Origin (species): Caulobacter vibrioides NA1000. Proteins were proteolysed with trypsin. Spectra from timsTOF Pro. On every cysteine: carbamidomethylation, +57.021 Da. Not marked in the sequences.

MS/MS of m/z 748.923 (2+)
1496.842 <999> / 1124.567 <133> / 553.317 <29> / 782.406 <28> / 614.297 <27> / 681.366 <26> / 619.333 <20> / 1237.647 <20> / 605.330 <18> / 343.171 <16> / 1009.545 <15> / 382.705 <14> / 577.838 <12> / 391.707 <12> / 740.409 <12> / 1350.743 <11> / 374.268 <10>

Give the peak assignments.
| m/z | ion |
|---|---|
| 577.838 | y10(2+) |
| 343.171 | b3 +GER |
| 553.317 | b5 +PL |
| 681.366 | b6 +Q |
| 782.406 | b7 +T |
| 391.707 | b7(2+) |
| 1009.545 | b9 +IN |
| 1124.567 | b10 +D |
| 1237.647 | b11 +L |
| 619.333 | b11(2+) |
| 1350.743 | b12 +I |
| 382.705 | b7-H2O(2+) |
| 740.409 | precursor-NH3(2+) |
| 1496.842 | precursor |

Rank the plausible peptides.
GERPLQTINDLIK
Est. probability: 99%

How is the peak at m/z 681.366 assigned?
Ion b6 is the peak at m/z 681.366: the first 6 residues (GERPLQ), charge 1+.

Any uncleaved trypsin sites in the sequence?
None were missed.

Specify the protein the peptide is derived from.
RiboL-PSP-HEPN domain-containing protein (CCNA_01785, A0A0H3C941), residues 100 to 112.

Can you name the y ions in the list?
y10.